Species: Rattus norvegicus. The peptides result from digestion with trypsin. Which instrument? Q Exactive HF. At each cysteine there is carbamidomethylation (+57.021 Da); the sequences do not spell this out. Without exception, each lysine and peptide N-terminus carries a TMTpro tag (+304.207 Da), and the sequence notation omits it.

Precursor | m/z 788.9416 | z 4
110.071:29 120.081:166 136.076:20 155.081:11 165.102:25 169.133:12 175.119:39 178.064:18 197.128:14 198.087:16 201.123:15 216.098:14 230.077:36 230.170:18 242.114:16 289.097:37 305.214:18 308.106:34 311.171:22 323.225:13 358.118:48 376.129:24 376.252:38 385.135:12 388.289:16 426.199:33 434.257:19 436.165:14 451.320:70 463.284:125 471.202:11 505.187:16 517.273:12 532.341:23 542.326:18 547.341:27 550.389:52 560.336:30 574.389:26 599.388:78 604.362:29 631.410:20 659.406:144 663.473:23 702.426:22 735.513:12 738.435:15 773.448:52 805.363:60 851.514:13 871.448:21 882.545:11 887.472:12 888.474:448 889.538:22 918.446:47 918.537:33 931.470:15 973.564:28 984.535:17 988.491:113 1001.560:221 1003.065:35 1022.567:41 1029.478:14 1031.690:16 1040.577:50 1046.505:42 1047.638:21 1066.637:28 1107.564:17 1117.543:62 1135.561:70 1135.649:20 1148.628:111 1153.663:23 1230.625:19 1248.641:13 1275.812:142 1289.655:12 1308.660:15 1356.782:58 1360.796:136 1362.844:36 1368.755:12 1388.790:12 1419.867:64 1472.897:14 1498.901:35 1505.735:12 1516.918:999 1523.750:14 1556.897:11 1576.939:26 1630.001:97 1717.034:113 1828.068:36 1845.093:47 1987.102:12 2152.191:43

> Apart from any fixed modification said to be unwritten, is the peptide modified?
Negative.

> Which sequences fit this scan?
ASPVNDIFCQSLPGSPFKPLTLR, high

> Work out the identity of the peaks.
imm. F 120.081, int. PG 155.081, int. PV-CO 169.133, y1 175.119, int. PV 197.128, int. QS-H2O 198.087, int. SL 201.123, int. QS 216.098, int. ND 230.077, int. PGS 242.114, int. CQ 289.097, intact tag 305.214, int. FC 308.106, int. PVN 311.171, int. CQS-H2O 358.118, int. CQS 376.129, b1 376.252, int. PVND 426.199, int. FCQ 436.165, b2 463.284, a3 532.341, b3-H2O 542.326, b3 560.336, y5 599.388, a4 631.410, b4 659.406, b5 773.448, b6-NH3 871.448, b6 888.474, int. PGSPFK 918.537, a7 973.564, b7-NH3 984.535, b7 1001.560, y15^2+ 1003.065, y6 1031.690, b8 1148.628, y8 1275.812, b9 1308.660, y9 1362.844, y10 1419.867, y11-H2O 1498.901, b11-H2O 1505.735, y11 1516.918, b11 1523.750, y12 1630.001, y13 1717.034, y14-NH3 1828.068, y14 1845.093, y15-H2O 1987.102, y16 2152.191

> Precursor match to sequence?
Referenced to the computed m/z of 788.9410, the error is +0.8 ppm.

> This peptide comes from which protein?
Endoplasmic reticulum lectin (Erlec1, A6JQD3), residues 252 to 274 (not unique: other genes encoding it, 1).

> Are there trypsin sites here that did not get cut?
Missed cleavages: none.